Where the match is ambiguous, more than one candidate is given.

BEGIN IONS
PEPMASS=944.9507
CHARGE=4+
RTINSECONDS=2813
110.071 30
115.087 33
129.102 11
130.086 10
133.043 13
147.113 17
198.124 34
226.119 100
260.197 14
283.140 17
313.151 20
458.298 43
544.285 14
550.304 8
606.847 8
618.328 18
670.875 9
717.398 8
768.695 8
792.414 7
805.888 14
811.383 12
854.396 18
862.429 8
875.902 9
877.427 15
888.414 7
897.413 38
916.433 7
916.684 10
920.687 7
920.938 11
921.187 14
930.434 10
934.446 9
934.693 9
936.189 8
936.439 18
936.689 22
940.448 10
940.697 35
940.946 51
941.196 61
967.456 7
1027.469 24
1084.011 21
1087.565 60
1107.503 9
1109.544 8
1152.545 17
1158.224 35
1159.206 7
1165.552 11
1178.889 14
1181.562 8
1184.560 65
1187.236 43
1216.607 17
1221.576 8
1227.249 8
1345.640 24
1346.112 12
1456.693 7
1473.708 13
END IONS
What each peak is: [(147.113, "y1"), (260.197, "y2"), (458.298, "y4"), (618.328, "y5"), (717.398, "y6"), (877.427, "y7"), (1087.565, "y9"), (544.285, "y9^2+"), (1216.607, "y10"), (1345.640, "y11"), (1473.708, "y12"), (805.888, "y13^2+"), (862.429, "y14^2+"), (1165.552, "y28^3+"), (1184.560, "y29^3+"), (1227.249, "y30^3+"), (920.687, "y30^4+"), (226.119, "b2"), (283.140, "b3"), (792.414, "b7"), (550.304, "b10^2+"), (606.847, "b11^2+"), (670.875, "b12^2+"), (1027.469, "b17^2+"), (1084.011, "b18^2+"), (1152.545, "b19^2+"), (768.695, "b19^3+"), (811.383, "b20^3+"), (854.396, "b21^3+"), (897.413, "b22^3+"), (967.456, "b24^3+"), (129.102, "y1-18"), (130.086, "y1-17"), (1456.693, "y12-17"), (198.124, "a2"), (940.448, "precursor-18^4+"), (940.697, "precursor-17^4+"), (110.071, "Imm-H"), (133.043, "Imm-C(cam)"), (920.938, "y30^4+ 13C"), (921.187, "y30^4+ 13C2"), (940.946, "precursor-17^4+ 13C"), (941.196, "precursor-17^4+ 13C2")]
Interpretation: PQGPQQRPPLLQQC(cam)C(cam)NELHQEEPLC(cam)VC(cam)PTLK plus a sodium ion in place of a proton (+21.982 Da), site not determined
Est. probability: 90%
Alternative assignments: none in contention
Neutral mass: 3775.774 Da

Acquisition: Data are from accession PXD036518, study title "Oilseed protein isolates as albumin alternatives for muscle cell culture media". Alkaline extraction (pH 12.5), acid precipitation (pH 4.5), resolubilization at pH 7.2, 3 kDa ultrafiltration; DTT/IAA, S-trap trypsin digestion; nanoLC C18 100-min gradient, Orbitrap Exploris 480 DDA. Recorded for this sample: organism: Brassica napus; material: rapeseed protein isolate; extract: alkaline extraction, acid precipitation, soluble at pH 7.2, ultrafiltration 3 kDa. The proteins had been digested by trypsin. Spectra were acquired by HCD fragmentation; the instrument was Orbitrap Exploris 480.